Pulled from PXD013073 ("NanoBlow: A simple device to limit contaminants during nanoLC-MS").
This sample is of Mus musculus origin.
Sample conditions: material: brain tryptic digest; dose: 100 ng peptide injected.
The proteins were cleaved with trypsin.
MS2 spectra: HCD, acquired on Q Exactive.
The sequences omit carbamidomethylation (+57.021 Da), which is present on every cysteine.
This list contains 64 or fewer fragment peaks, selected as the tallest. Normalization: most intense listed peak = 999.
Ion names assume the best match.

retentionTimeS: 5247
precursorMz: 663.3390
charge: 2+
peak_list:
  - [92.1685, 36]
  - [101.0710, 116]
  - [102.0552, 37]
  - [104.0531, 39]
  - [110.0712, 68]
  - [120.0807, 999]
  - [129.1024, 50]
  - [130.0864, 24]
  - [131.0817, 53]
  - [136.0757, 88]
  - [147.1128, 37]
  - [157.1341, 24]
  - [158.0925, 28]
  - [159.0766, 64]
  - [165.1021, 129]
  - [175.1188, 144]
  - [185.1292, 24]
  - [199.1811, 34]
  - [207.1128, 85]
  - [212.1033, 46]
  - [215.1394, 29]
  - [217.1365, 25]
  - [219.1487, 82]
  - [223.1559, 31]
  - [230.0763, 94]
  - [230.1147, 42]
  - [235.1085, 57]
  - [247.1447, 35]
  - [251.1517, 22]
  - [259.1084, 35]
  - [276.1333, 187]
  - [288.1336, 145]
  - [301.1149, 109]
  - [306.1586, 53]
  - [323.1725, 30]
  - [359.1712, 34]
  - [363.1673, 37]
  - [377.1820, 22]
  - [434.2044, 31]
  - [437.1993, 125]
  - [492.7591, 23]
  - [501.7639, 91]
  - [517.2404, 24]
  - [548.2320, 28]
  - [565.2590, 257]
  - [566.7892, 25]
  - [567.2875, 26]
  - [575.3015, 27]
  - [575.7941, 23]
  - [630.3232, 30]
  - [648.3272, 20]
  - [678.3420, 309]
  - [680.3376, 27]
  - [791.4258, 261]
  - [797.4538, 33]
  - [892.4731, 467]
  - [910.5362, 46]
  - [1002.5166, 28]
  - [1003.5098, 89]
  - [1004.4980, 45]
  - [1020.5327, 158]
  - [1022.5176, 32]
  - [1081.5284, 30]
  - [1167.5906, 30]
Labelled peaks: 175.1188 (y1 +R) | 306.1586 (y2 +M) | 437.1993 (y3 +M) | 565.2590 (y4 +Q) | 678.3420 (y5 +I) | 791.4258 (y6 +L) | 892.4731 (y7 +T) | 1167.5906 (y9 +FQ) | 159.0766 (b2 +AS) | 434.2044 (b4 +FQ) | 648.3272 (b6 +TL) | 158.0925 (y1-NH3) | 548.2320 (y4-NH3) | 501.7639 (y8-H2O++) | 575.3015 (y9-H2O++) | 575.7941 (y9-NH3++) | 288.1336 (b3-H2O) | 517.2404 (b5-H2O) | 630.3232 (b6-H2O) | 1002.5166 (b9-H2O) | 131.0817 (a2) | 207.1128 (SF-CO internal) | 212.1033 (QT-H2O internal) | 215.1394 (TL internal) | 230.1147 (QT internal) | 235.1085 (SF internal) | 276.1333 (FQ internal) | 359.1712 (FQT-H2O internal) | 363.1673 (SFQ internal) | 377.1820 (FQT internal) | 101.0710 (imm(Q)) | 104.0531 (imm(M)) | 120.0807 (imm(F))
Candidate peptides:
- ASFQTLIQMMR	99%
Formula: C57H96N16O16S2; Calculated mass: 1324.6632 Da; Mass error: +0.2 ppm; Intensity explained: 72%; Backbone bonds with an ion: 8 of 10; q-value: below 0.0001; From protein: Inositol 1,4,5-trisphosphate-gated calcium channel ITPR1 (Itpr1, P11881); Organism: Mus musculus